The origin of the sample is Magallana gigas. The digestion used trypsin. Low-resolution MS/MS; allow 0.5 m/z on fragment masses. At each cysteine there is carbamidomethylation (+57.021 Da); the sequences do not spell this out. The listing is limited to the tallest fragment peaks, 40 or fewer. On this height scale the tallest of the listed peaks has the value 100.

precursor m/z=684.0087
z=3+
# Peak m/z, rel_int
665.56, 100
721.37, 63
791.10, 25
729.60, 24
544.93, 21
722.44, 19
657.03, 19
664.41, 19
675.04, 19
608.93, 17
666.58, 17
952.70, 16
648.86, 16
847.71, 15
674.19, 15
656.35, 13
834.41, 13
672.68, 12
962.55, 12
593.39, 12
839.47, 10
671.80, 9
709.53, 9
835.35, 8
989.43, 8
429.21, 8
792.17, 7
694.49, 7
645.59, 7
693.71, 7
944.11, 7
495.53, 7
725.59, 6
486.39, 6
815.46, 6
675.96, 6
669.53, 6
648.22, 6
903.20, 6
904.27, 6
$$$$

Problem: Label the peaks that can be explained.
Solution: 593.39 is y5; 664.41 is y6; 721.37 is y7; 834.41 is y8; 962.55 is y9; 791.10 is y15²⁺; 674.19 is b6; 989.43 is b9; 544.93 is b10²⁺; 608.93 is b11²⁺; 665.56 is b12²⁺; 729.60 is b14²⁺; 903.20 is b17²⁺; 952.70 is b18²⁺; 486.39 is b9-H2O²⁺; 656.35 is b12-H2O²⁺ or b6-H2O; 722.44 is y7 isotope; 835.35 is y8 isotope

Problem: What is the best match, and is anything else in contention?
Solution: {"HNSMFGDSLVQIGAPYSVK": 0.99}

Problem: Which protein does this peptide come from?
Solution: prostaglandin-endoperoxide synthase (A0A8W8KXE9), residues 500 to 518 (not unique: other genes encoding it, 2).

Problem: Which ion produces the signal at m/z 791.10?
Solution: That's y15²⁺ at m/z 791.10, in other words the last 15 residues (FGDSLVQIGAPYSVK), charge 2+.

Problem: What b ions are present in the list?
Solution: b6, b9, b10, b11, b12, b14, b17 and b18.

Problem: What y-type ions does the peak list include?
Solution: y5, y6, y7, y8, y9 and y15.